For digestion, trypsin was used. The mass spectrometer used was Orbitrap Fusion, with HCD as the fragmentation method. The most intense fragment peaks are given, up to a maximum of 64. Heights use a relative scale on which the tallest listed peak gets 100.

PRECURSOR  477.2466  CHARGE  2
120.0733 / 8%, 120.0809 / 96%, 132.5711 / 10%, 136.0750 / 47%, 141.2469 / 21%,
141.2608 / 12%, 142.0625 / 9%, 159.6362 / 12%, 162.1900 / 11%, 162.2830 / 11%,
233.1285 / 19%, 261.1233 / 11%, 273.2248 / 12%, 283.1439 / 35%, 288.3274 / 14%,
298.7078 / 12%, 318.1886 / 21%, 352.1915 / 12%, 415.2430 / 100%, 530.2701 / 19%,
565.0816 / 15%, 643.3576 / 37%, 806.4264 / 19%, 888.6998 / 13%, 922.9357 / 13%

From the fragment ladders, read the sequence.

The precursor is at m/z 477.2466, its charge is 2+, and its neutral mass is 952.479 Da.

The y ladder begins at 19.018 (water plus a proton) and is read from the C-terminus:
y2 318.1886: +299.1708 = a gap, perhaps L/I + W
y3 415.2430: +97.0544 = P
y4 530.2701: +115.0271 = D
y5 643.3576: +113.0875 = L/I
y6 806.4264: +163.0688 = Y
MH+ minus the last y ion: 147.06 = F

The steps fix FYLDP[gap 299.1708], where a mass stands for residues that they leave open. L stands for leucine or isoleucine, which have the same mass.

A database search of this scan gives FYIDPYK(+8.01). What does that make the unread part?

YK(+8.01) accounts for the 299.1708 gap (calc. 299.172).
The whole peptide comes to 952.479 Da, against 952.479 measured.

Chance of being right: 0.99
Peaks accounted for: y3 415.2430, imm(F) 120.0809, imm(Y) 136.0750, y5 643.3576, a2 283.1439, y2 318.1886, y4 530.2701, y6 806.4264, internal PY-CO 233.1285, internal PY 261.1233